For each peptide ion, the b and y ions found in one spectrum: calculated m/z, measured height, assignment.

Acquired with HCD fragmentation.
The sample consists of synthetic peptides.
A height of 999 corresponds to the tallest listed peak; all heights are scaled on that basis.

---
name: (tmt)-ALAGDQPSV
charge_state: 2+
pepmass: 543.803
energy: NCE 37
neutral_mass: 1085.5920
ms2:
  785.435: 709  # b(6)
  657.377: 999  # b(5)
  542.350: 230  # b(4)
  485.328: 280  # b(3)
  414.291: 260  # b(2)
  302.171: 509  # y(3)
  301.207: 140  # b(1)
  205.118: 180  # y(2)
  118.086: 40  # y(1)

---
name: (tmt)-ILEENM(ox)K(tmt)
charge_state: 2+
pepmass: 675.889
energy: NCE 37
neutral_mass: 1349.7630
ms2:
  1008.523: 90  # y(6)
  975.502: 13  # b(6)
  895.439: 51  # y(5)
  828.466: 192  # b(5)
  766.397: 51  # y(4)
  714.424: 295  # b(4)
  637.354: 90  # y(3)
  585.381: 423  # b(3)
  523.311: 38  # y(2)
  456.338: 423  # b(2)
  376.276: 384  # y(1)
  343.254: 999  # b(1)

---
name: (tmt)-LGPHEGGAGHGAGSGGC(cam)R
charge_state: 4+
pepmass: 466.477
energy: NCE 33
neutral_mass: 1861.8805
ms2:
  1005.531: 30  # b(9)
  721.305: 689  # y(8)
  683.787: 40  # y(15)^2
  664.283: 290  # y(7)
  634.387: 90  # b(4)
  615.257: 130  # y(14)^2
  593.246: 589  # y(6)
  571.799: 40  # b(10)^2
  550.736: 290  # y(13)^2
  536.225: 170  # y(5)
  522.225: 50  # y(12)^2
  503.269: 999  # b(9)^2
  497.328: 300  # b(3)
  474.759: 250  # b(8)^2
  458.196: 60  # y(10)^2
  449.193: 190  # y(4)
  443.228: 30  # b(13)^3
  439.240: 340  # b(7)^2
  429.685: 160  # y(9)^2
  424.221: 30  # b(12)^3
  410.729: 130  # b(6)^2
  400.542: 350  # b(11)^3
  400.276: 889  # b(2)
  392.171: 30  # y(3)
  382.219: 260  # b(5)^2
  381.535: 420  # b(10)^3
  343.254: 40  # b(1)
  317.697: 480  # b(4)^2
  175.119: 70  # y(1)

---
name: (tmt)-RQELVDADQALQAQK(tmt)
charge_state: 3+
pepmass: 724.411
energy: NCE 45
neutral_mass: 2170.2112
ms2:
  1355.712: 20  # b(10)
  1284.675: 60  # b(9)
  1156.616: 390  # b(8)
  1041.589: 50  # b(7)
  970.552: 370  # b(6)
  887.551: 30  # y(6)
  855.525: 70  # b(5)
  816.514: 70  # y(5)
  756.457: 110  # b(4)
  703.430: 170  # y(4)
  678.359: 50  # b(10)^2
  643.372: 240  # b(3)
  642.841: 230  # b(9)^2
  601.341: 20  # y(9)^2
  578.812: 949  # b(8)^2
  575.371: 440  # y(3)
  521.298: 110  # b(7)^2
  514.330: 40  # b(2)
  504.334: 300  # y(2)
  485.780: 999  # b(6)^2
  428.266: 110  # b(5)^2
  386.271: 120  # b(1)
  378.732: 170  # b(4)^2
  376.276: 539  # y(1)
  322.190: 460  # b(3)^2
  257.669: 30  # b(2)^2
  193.639: 20  # b(1)^2

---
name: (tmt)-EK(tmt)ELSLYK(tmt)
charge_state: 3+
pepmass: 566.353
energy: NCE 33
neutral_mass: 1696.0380
ms2:
  852.539: 230  # y(5)
  739.455: 470  # y(4)
  669.924: 290  # y(7)^2
  661.392: 270  # b(7)^2
  652.423: 320  # y(3)
  579.860: 569  # b(6)^2
  539.339: 539  # y(2)
  523.318: 659  # b(5)^2
  479.802: 779  # b(4)^2
  423.260: 999  # b(3)^2
  376.276: 310  # y(1)
  359.213: 90  # b(1)
  358.739: 180  # b(2)^2